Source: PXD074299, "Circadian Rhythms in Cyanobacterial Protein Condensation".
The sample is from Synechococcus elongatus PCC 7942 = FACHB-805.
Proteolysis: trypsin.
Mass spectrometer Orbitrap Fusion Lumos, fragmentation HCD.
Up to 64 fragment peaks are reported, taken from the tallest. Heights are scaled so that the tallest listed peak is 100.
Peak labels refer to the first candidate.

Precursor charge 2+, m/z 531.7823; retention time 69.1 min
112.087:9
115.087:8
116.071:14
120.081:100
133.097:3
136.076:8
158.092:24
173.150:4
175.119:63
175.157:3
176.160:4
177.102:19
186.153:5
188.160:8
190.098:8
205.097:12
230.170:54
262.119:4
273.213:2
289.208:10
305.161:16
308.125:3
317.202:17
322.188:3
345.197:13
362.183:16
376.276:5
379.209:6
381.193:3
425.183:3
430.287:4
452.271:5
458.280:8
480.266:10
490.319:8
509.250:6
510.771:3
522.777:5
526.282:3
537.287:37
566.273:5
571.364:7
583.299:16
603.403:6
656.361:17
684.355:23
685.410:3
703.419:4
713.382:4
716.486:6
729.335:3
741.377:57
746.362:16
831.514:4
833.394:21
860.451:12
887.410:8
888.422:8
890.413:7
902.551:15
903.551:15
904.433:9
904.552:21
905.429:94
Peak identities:
m/z 175.119: y1+
m/z 322.188: y2+
m/z 379.209: y3+
m/z 526.282: y4+
m/z 583.299: y5+
m/z 746.362: y6+
m/z 317.202: b1+
m/z 480.266: b2+
m/z 537.287: b3+
m/z 684.355: b4+
m/z 741.377: b5+
m/z 158.092: y1-NH3+
m/z 305.161: y2-NH3+
m/z 362.183: y3-NH3+
m/z 509.250: y4-NH3+
m/z 566.273: y5-NH3+
m/z 729.335: y6-NH3+
m/z 289.208: a1+
m/z 452.271: a2+
m/z 656.361: a4+
m/z 713.382: a5+
m/z 522.777: parent-H2O++
m/z 177.102: int. GF-CO
m/z 205.097: int. GF
m/z 262.119: int. GFG
m/z 425.183: int. YGFG
m/z 112.087: immonium R-NH3
m/z 120.081: immonium F
m/z 136.076: immonium Y
m/z 230.170: tag ion
Candidates, best first: {"(+229.16)-SYGFGFR": "almost certain"}
Modified residues: a TMT 6/10/11-plex tag on the N-terminus; Calculated mass: 1061.5497 Da; Share of listed intensity explained: 62%; Source protein: Antitoxin SocA-like Panacea domain-containing protein (Synpcc7942_0762, Q31Q75); Location: 87-93; Precursor neutral mass: 1061.550 Da; Order not shown by the fragments: none